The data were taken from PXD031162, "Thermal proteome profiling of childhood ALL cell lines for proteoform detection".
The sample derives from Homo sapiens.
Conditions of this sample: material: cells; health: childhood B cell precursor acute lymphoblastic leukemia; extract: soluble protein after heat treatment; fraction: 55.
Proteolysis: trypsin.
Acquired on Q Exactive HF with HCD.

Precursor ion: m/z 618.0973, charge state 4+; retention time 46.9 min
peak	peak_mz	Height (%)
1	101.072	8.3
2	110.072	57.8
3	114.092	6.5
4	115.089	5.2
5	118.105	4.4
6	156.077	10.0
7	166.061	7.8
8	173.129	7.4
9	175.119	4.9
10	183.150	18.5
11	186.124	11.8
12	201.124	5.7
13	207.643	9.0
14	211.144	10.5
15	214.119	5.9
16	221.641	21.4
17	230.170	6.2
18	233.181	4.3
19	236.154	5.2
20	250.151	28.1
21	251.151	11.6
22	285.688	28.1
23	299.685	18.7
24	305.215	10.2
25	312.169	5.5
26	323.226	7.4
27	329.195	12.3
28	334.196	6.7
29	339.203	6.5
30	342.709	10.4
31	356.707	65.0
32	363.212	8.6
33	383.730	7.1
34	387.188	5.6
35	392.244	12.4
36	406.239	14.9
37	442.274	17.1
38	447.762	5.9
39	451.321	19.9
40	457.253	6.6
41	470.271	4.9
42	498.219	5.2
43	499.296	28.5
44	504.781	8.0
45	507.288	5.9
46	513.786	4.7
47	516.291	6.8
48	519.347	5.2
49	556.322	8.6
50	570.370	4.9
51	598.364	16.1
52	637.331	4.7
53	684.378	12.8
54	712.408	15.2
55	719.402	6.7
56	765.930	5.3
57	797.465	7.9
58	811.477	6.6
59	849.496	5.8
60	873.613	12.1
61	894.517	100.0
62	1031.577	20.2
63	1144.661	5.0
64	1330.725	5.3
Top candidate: (tmtpro)-HGVNVQSIADIHPIQVQPGR
Probability: 99%
Modified residues: a TMTpro tag on the N-terminus; Calculated mass: 2468.3573 Da; Error: +1.1 ppm; Explained intensity: 75%; Bond coverage: 17 of 19; Observed mass: 2468.360 Da; Order not fixed by the main ion series: A9-D10, P18-G19
Peaks accounted for:
| m/z | ion |
|---|---|
| 894.517 | y8 |
| 356.707 | b4^2+ |
| 110.072 | immonium H |
| 499.296 | b2 |
| 250.151 | b2^2+ |
| 221.641 | b1^2+ |
| 1031.577 | y9 |
| 299.685 | b3^2+ |
| 183.150 | internal-PI-CO |
| 442.274 | b1 |
| 598.364 | b3 |
| 712.408 | b4 |
| 406.239 | b5^2+ |
| 684.378 | y6 |
| 329.195 | y3 |
| 186.124 | internal-VN-CO |
| 251.151 | internal-IH |
| 211.144 | internal-PI |
| 305.215 | cleaved tag |
| 556.322 | y5 |
| 101.072 | immonium Q |
| 504.781 | b7-H2O^2+ |
| 797.465 | y7 |
| 173.129 | internal-SI-CO |
| 516.291 | y9^2+ |
| 457.253 | y4 |
| 811.477 | b5 |
| 339.203 | internal-PIQ |
| 214.119 | internal-VN |
| 447.762 | y8^2+ |
| 201.124 | internal-SI |
| 387.188 | internal-SIAD |
| 312.169 | y3-NH3 |
| 765.930 | y14^2+ |
| 1330.725 | y12 |
| 1144.661 | y10 |
| 570.370 | a3 |
| 470.271 | b6^2+ |
| 175.119 | y1 |
| 513.786 | b7^2+ |